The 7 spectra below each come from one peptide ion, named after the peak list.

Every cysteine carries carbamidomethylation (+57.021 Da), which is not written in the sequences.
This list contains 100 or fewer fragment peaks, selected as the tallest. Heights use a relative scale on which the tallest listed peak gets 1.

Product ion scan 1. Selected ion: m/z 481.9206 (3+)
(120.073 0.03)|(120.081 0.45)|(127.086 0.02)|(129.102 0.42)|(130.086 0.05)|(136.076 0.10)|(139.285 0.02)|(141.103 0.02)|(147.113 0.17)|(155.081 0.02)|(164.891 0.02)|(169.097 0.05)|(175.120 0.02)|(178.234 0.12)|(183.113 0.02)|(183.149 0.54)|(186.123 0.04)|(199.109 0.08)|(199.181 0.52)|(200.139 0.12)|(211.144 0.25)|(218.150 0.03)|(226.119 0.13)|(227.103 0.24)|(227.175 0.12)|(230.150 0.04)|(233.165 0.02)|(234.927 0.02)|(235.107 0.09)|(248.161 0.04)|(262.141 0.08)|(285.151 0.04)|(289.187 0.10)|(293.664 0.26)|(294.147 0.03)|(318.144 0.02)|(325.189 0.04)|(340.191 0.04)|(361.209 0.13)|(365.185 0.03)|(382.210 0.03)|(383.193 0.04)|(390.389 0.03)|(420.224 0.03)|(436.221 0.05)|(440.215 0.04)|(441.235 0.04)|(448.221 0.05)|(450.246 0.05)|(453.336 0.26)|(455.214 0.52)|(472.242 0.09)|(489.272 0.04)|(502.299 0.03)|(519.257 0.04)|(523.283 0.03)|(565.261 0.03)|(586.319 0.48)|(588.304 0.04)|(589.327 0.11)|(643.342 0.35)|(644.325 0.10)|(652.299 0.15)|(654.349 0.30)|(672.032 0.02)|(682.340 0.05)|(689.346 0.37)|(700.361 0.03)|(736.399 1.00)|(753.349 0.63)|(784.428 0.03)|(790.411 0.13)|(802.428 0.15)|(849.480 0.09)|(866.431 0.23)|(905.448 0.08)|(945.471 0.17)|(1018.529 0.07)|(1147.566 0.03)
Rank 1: AKPEIDFGPQVDK
Probability correct: 0.99
Mods: none
Mass error: -0.4 ppm
Share of listed intensity explained: 38%
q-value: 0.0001
From protein: receptor protein-tyrosine kinase (LOC113508407, A0A7E5X470)
Measured neutral mass: 1442.740 Da
Fragment assignments: 147.11 (y1), 262.14 (y2), 361.21 (y3), 489.27 (y4), 586.32 (y5), 293.66 (y5^2+), 643.34 (y6), 790.41 (y7), 905.45 (y8), 1018.53 (y9), 1147.57 (y10), 383.19 (y10^3+), 200.14 (b2), 654.35 (b6), 129.10 (y1-H2O), 130.09 (y1-NH3), 472.24 (y4-NH3), 285.15 (y5-NH3^2+), 183.11 (b2-NH3), 325.19 (internal PQV), 382.21 (internal GPQV), 440.22 (internal PQVD), 455.21 (internal PEID), 120.08 (immonium F)

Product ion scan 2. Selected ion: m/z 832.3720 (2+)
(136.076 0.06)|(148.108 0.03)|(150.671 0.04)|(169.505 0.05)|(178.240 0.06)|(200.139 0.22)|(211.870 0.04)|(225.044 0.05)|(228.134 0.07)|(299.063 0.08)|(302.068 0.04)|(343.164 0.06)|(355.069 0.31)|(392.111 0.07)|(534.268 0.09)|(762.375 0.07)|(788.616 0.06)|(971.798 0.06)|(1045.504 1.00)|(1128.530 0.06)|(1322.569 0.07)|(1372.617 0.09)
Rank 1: NIDEM[Oxidation]PWDISQSGR
Probability correct: 0.90
Mods: oxidation on M5
Mass error: -0.8 ppm
Share of listed intensity explained: 62%
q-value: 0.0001
From protein: Alpha-ketoglutarate-dependent dioxygenase alkB homolog 4 (LOC113504475, A0A7E5WPD9)
Measured neutral mass: 1662.729 Da
Fragment assignments: 534.27 (y5), 762.38 (y7), 1045.50 (y9), 228.13 (b2), 343.16 (b3), 1372.62 (y12-CH4SO), 200.14 (a2), 392.11 (internal DEM[Oxidation])

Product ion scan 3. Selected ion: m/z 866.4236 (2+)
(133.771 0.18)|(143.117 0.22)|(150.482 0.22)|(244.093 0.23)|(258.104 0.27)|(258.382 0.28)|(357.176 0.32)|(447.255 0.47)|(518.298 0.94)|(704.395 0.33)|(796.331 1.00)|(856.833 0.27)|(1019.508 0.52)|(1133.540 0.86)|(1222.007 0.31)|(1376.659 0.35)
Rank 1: LDQELNGEESVAAQTK
Probability correct: 0.90
Mods: none
Mass error: +0.2 ppm
Share of listed intensity explained: 54%
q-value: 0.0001
From protein: Probable peptide chain release factor C12orf65, mitochondrial isoform X1 (LOC113491754, A0A7E5V8W7)
Measured neutral mass: 1730.833 Da
Fragment assignments: 447.26 (y4), 518.30 (y5), 704.40 (y7), 1019.51 (y10), 1133.54 (y11), 357.18 (b3), 244.09 (internal DQ)

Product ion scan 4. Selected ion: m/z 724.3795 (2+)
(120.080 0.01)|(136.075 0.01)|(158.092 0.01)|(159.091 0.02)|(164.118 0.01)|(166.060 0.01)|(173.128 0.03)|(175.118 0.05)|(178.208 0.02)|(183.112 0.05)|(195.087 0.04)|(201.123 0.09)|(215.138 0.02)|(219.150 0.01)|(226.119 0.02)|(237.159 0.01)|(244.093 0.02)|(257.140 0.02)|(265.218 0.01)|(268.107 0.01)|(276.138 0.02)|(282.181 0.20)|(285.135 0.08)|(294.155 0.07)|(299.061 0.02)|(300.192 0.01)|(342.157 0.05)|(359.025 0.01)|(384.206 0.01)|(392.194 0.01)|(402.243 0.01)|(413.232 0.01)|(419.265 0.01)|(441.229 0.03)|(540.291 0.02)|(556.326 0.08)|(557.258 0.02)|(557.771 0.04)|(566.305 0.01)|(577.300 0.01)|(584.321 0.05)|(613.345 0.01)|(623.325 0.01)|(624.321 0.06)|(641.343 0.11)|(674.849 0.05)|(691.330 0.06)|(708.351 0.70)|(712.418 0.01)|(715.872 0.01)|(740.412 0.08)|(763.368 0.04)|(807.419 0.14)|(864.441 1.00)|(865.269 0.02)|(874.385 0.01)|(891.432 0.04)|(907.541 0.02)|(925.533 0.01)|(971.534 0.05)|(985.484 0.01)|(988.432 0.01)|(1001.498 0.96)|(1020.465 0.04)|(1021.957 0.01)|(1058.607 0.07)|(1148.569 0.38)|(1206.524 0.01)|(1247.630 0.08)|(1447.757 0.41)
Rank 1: VTVFHGVPAMYAR
Probability correct: 0.99
Mods: none
Mass error: +0.2 ppm
Share of listed intensity explained: 88%
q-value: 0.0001
Measured neutral mass: 1446.744 Da
Fragment assignments: 175.12 (y1), 708.35 (y6), 807.42 (y7), 864.44 (y8), 1001.50 (y9), 1148.57 (y10), 1247.63 (y11), 624.32 (y11^2+), 674.85 (y12^2+), 201.12 (b2), 300.19 (b3), 584.32 (b5), 641.34 (b6), 740.41 (b7), 158.09 (y1-NH3), 392.19 (y3-NH3), 691.33 (y6-NH3), 183.11 (b2-H2O), 282.18 (b3-H2O), 566.31 (b5-H2O), 623.33 (b6-H2O), 173.13 (a2), 556.33 (a5), 613.35 (a6), 712.42 (a7), 715.87 (parent-NH3^2+), 1447.76 (parent), 195.09 (internal HG), 257.14 (internal FH-CO), 285.14 (internal FH), 294.16 (internal HGV), 342.16 (internal FHG), 384.21 (internal VFH), 441.23 (internal VFHG), 120.08 (immonium F), 136.08 (immonium Y)

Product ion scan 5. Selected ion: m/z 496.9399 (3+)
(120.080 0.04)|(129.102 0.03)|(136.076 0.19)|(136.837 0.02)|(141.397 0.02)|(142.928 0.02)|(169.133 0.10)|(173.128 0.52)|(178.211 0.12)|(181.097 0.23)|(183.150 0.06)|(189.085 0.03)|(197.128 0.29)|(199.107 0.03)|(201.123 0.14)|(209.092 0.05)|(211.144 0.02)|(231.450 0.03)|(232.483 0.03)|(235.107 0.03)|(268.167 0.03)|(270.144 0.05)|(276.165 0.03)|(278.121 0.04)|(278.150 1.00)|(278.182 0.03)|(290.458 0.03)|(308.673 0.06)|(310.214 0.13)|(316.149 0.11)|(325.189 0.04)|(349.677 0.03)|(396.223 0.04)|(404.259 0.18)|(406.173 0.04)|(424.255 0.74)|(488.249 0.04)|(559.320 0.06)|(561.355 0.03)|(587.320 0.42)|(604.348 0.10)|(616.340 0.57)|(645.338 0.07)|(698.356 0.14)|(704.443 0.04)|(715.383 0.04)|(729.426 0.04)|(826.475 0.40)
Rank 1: SLSIDFPIPDTRK
Probability correct: 0.90
Mods: none
Mass error: -0.4 ppm
Share of listed intensity explained: 33%
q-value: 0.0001
Measured neutral mass: 1487.798 Da
Fragment assignments: 404.26 (y3), 616.34 (y5), 308.67 (y5^2+), 729.43 (y6), 826.48 (y7), 201.12 (b2), 129.10 (y1-H2O), 270.14 (b3-H2O), 173.13 (a2), 316.15 (internal SID), 120.08 (immonium F)

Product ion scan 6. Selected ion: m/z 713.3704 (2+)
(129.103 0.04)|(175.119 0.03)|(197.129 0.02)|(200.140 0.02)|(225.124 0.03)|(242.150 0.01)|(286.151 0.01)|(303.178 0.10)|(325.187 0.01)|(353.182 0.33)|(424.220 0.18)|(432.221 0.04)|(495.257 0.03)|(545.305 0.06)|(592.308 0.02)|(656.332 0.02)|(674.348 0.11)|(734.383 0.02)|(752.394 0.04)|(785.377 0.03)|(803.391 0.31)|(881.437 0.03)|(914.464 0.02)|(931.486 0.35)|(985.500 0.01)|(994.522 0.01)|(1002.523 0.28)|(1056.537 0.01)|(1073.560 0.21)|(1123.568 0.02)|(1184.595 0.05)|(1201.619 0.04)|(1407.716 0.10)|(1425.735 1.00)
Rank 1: [Gln->pyro-Glu]-QLQAAKEELEQR
Probability correct: 0.99
Mods: cyclisation to pyroglutamate on the N-terminus
Mass error: +0.2 ppm
Share of listed intensity explained: 96%
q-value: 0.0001
Measured neutral mass: 1424.726 Da
Fragment assignments: 175.12 (y1), 303.18 (y2), 432.22 (y3), 545.31 (y4), 674.35 (y5), 803.39 (y6), 931.49 (y7), 1002.52 (y8), 1073.56 (y9), 1201.62 (y10), 225.12 (b2), 353.18 (b3), 424.22 (b4), 495.26 (b5), 752.39 (b7), 881.44 (b8), 994.52 (b9), 1123.57 (b10), 286.15 (y2-NH3), 656.33 (y5-H2O), 785.38 (y6-H2O), 914.46 (y7-NH3), 985.50 (y8-NH3), 1056.54 (y9-NH3), 1184.60 (y10-NH3), 592.31 (y10-H2O^2+), 734.38 (b7-H2O), 197.13 (a2), 325.19 (a3), 1425.74 (parent), 200.14 (internal AK), 242.15 (internal LQ)

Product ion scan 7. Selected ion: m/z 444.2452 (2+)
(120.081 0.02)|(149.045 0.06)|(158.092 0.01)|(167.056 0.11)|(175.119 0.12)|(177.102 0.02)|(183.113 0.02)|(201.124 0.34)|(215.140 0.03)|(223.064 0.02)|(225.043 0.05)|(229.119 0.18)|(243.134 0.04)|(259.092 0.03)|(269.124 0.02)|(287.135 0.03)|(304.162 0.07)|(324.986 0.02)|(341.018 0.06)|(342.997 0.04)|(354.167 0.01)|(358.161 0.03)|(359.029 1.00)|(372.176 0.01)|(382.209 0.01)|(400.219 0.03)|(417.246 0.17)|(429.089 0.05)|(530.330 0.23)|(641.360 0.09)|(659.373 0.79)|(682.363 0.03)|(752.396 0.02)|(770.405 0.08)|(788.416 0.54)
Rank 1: VEEILER
Probability correct: 0.99
Mods: none
Mass error: -0.2 ppm
Share of listed intensity explained: 65%
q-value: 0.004
Measured neutral mass: 886.476 Da
Fragment assignments: 175.12 (y1), 304.16 (y2), 417.25 (y3), 530.33 (y4), 659.37 (y5), 788.42 (y6), 229.12 (b2), 358.16 (b3), 158.09 (y1-NH3), 287.14 (y2-NH3), 400.22 (y3-NH3), 641.36 (y5-H2O), 770.41 (y6-H2O), 201.12 (a2), 215.14 (internal EI-CO), 243.13 (internal EI), 259.09 (internal EE), 354.17 (internal EEI-H2O), 372.18 (internal EEI)

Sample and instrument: The study's record names Spodoptera frugiperda and Trichoplusia ni. Peptides were generated by digestion with trypsin. The peak lists were processed by MaxQuant, which moves fragments of known charge to their 1+ m/z.